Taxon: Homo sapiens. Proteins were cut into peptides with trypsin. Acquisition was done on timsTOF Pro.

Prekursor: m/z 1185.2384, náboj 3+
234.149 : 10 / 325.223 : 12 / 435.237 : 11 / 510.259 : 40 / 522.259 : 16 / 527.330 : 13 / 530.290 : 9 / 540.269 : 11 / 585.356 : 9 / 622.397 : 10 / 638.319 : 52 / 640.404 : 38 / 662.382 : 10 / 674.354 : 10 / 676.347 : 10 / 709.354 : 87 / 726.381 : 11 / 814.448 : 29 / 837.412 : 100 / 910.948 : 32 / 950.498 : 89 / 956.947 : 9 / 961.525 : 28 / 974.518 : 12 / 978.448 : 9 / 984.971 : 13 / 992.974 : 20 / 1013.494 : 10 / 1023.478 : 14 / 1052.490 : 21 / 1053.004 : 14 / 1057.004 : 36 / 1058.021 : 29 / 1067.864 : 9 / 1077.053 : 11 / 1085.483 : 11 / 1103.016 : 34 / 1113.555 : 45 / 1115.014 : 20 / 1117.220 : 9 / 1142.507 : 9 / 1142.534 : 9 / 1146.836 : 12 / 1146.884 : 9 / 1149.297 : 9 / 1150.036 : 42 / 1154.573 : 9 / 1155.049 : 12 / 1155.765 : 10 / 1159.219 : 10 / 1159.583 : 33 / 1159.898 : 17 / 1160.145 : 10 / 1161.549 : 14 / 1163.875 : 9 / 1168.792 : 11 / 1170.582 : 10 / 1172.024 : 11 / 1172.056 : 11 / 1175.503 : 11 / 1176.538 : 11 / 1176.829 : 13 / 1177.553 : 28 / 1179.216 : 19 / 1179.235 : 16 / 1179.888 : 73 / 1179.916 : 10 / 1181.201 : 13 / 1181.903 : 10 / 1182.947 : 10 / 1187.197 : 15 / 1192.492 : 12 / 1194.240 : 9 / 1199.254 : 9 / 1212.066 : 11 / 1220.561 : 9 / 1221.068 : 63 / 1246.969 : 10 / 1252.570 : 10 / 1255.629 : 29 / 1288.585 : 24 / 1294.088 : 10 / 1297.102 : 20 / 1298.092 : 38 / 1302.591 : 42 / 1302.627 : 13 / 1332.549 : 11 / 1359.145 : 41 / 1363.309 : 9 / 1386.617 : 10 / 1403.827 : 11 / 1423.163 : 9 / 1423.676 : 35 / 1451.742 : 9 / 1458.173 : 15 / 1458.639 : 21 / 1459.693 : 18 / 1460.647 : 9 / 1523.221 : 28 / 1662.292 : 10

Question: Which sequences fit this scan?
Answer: KSPLTIC[Propionamide]FPEYTGPNTYEDAAAYIQAQFESK
Reliability: confident, 99%

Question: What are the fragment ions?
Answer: 234.149 = y2+ | 510.259 = y4+ | 622.397 = b6-H2O+ | 638.319 = y5+ | 640.404 = b6+ | 709.354 = y6+ | 814.448 = b7+ | 837.412 = y7+ | 910.948 = b16++ | 950.498 = y8+ | 961.525 = b8+ | 1023.478 = y18++ | 1057.004 = b18++ | 1113.555 = y9+ | 1142.534 = y30+++ | 1150.036 = b20++ | 1170.582 = b10-NH3+ | 1176.538 = b21-H2O++ | 1179.235 = precursor-H2O+++ | 1212.066 = b22-H2O++ | 1221.068 = b22++ | 1255.629 = y11+ | 1288.585 = y23-NH3++ | 1294.088 = b23-NH3++ | 1297.102 = y23++ | 1302.591 = b23++ | 1359.145 = b24++ | 1423.163 = b25++ | 1423.676 = y13-H2O+ | 1451.742 = b12+